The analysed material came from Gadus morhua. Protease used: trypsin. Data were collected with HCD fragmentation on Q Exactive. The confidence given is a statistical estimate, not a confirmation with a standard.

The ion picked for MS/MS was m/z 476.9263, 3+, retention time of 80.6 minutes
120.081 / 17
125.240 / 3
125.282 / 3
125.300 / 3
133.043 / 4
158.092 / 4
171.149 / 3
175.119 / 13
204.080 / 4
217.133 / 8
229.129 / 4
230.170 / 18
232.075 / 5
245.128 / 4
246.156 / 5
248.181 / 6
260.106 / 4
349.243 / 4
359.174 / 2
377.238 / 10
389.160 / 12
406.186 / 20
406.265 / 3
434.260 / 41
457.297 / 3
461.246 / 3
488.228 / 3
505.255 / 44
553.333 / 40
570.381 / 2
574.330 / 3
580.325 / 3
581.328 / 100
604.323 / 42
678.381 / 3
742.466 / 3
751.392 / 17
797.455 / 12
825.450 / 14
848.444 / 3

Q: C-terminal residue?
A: Arginine, written R.

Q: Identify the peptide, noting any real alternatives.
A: {"(tmt)-FGFPFVVC(cam)AR": "near certain, 99%"}

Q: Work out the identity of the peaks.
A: {"imm(F)": 120.081, "imm(C(cam))": 133.043, "y(1)-NH3+": 158.092, "y(1)+": 175.119, "int(C(cam)A-CO)": 204.080, "int(FP-CO)": 217.133, "y(2)-NH3+": 229.129, "cleaved tag": 230.170, "int(C(cam)A)": 232.075, "int(FP)": 245.128, "y(2)+": 246.156, "int(VC(cam))": 260.106, "a(1)+": 349.243, "int(VVC(cam))": 359.174, "b(1)+": 377.238, "y(3)-NH3+": 389.160, "y(3)+": 406.186, "a(2)+": 406.265, "b(2)+": 434.260, "y(4)-NH3+": 488.228, "y(4)+": 505.255, "a(3)+": 553.333, "b(3)+": 581.328, "y(5)+": 604.323, "b(4)+": 678.381, "y(6)+": 751.392, "a(5)+": 797.455, "b(5)+": 825.450, "y(7)+": 848.444}